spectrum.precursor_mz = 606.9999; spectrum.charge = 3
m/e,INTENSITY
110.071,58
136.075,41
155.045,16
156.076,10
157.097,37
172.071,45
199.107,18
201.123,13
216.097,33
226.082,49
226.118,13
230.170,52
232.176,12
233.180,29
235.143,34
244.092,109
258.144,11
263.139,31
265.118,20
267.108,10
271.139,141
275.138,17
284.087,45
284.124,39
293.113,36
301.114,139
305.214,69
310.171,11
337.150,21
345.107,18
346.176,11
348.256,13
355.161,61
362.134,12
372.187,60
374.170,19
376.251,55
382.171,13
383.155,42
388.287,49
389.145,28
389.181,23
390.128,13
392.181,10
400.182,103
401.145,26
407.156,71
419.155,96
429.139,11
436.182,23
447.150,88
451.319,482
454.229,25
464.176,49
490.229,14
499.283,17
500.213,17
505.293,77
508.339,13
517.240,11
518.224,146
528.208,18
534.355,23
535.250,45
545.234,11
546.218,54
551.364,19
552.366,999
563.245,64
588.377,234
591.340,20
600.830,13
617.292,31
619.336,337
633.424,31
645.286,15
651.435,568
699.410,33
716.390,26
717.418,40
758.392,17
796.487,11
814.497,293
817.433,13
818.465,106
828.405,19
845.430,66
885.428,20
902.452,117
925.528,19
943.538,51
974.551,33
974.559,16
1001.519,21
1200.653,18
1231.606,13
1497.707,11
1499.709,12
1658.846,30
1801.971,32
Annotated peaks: 451.319 = y_1 +K(tmtpro); 588.377 = y_2 +H; 717.418 = y_3 +E; 818.465 = y_4 +T; 974.559 = y_6 +GV; 1200.653 = y_8 +PE; 600.830 = y_8²⁺; 376.251 = b_1 +(tmtpro)-A; 505.293 = b_2 +E; 619.336 = b_3 +N; 716.390 = b_4 +P; 845.430 = b_5 +E; 902.452 = b_6 +G; 1001.519 = b_7 +V; 1231.606 = b_9 +TE; 699.410 = y_3-H2O; 828.405 = b_5-NH3; 885.428 = b_6-NH3; 348.256 = a_1; 591.340 = a_3; 817.433 = a_5; 258.144 = int(GVT); 284.124 = int(PEG); 110.071 = imm. H; 305.214 = cleaved tag
Candidates:
#1 (tmtpro)-AENPEGVTEHK(tmtpro) [very high]
Theoretical neutral mass: 1817.9769 Da; Explained intensity: 30%; Bonds covered: 10 of 10; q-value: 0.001; Protein's organism: Mus musculus; Measured neutral mass: 1817.978 Da; Peptide ends: one end was not made by the enzyme; Stretches of unproven order: none

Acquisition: The sample derives from Mus musculus. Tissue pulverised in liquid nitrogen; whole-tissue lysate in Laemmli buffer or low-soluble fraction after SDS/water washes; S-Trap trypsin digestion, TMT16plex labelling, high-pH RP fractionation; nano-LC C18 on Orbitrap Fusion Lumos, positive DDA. Recorded for this sample: strain: C57BL/6J; genotype: wild type; mixed in run: ages 6, 15, 24 and 30 months. The proteins underwent trypsin digestion. These spectra were measured on Orbitrap Fusion Lumos.